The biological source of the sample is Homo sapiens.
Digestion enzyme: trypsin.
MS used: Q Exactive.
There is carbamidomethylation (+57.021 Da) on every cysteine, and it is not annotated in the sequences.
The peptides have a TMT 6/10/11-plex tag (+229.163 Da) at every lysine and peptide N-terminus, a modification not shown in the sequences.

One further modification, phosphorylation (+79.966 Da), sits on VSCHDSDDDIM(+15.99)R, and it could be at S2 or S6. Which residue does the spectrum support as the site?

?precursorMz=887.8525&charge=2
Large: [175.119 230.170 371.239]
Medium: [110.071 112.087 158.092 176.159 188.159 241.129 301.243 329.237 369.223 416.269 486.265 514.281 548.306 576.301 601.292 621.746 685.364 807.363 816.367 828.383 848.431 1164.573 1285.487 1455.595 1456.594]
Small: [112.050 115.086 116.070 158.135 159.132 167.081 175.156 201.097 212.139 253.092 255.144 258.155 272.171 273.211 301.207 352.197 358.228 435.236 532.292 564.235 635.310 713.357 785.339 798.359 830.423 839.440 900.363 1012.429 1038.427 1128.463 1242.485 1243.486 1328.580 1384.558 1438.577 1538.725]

The modification is located at S6, i.e. VSCHDS(+79.97)DDDIM(+15.99)R. Ion(s) b2 at 416.269, b3 at 576.301 and b5 at 828.383: match for S6, no match for S2.

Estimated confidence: high
Matched peaks: H immonium at 110.071 | R-NH3 immonium at 112.087 | y1-NH3 at 158.092 | y1 at 175.119 | tag ion at 230.170 | y2-CH4SO at 258.155 | a1 at 301.243 | b1 at 329.237 | y3-CH4SO at 371.239 | b2 at 416.269 | y3 at 435.236 | y4-CH4SO at 486.265 | a3 at 548.306 | b8-H3PO4²⁺ at 564.235 | b3 at 576.301 | y5-CH4SO at 601.292 | b9-H3PO4²⁺ at 621.746 | a4 at 685.364 | b4 at 713.357 | b5 at 828.383 | b7-H3PO4 at 1012.429 | b9-H3PO4 at 1242.485 | b9-H3PO4 isotope at 1243.486